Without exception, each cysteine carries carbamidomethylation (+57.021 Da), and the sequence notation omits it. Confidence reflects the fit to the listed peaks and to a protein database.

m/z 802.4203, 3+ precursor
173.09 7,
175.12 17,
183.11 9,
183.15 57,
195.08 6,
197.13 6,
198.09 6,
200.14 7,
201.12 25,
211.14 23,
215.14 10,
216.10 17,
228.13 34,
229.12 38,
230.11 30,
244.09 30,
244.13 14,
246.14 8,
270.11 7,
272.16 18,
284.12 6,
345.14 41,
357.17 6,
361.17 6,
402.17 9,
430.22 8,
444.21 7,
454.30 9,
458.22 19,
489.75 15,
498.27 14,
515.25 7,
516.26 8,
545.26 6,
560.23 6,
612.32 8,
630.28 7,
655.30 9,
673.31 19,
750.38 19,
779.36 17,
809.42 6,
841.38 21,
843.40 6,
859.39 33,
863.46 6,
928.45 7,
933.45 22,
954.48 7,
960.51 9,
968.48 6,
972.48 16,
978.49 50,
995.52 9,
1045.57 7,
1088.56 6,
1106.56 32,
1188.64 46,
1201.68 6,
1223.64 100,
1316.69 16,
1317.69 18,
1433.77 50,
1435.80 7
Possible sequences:
- TQDISQWLPLPGDRPVQLDQV | 0.99
PTMs: none | Formula: C107H169N29O34 | Explained intensity: 43% | Bond coverage: 10 of 20 | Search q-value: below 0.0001 | Protein: 15-cis-phytoene synthase (PSY, B7FVW3) | Location: 485-505 | Taxon: Phaeodactylum tricornutum | Order not shown by the fragments: T1-Q2, P9-L10, P11-L18, Q20-V21
Annotated peaks: 228.13: y(2)-H2O, 229.12: y(2)-NH3, 230.11: b(2), 246.14: y(2), 270.11: PGD internal, 345.14: b(3), 357.17: QDI internal, 361.17: y(3), 402.17: SQW internal, 444.21: QDIS internal, 458.22: b(4), 545.26: b(5), 612.32: y(11) 2+, 655.30: b(6)-H2O, 673.31: b(6), 841.38: b(7)-H2O, 859.39: b(7), 972.48: b(8), 1088.56: y(19) 2+, 1223.64: y(11), 1433.77: y(13)

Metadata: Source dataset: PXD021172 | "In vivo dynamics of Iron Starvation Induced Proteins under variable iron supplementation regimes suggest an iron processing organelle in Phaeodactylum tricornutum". The sample comes from Phaeodactylum tricornutum. Conditions of this sample: material: cells. Protease used: trypsin. The spectra were recorded on Q Exactive Plus.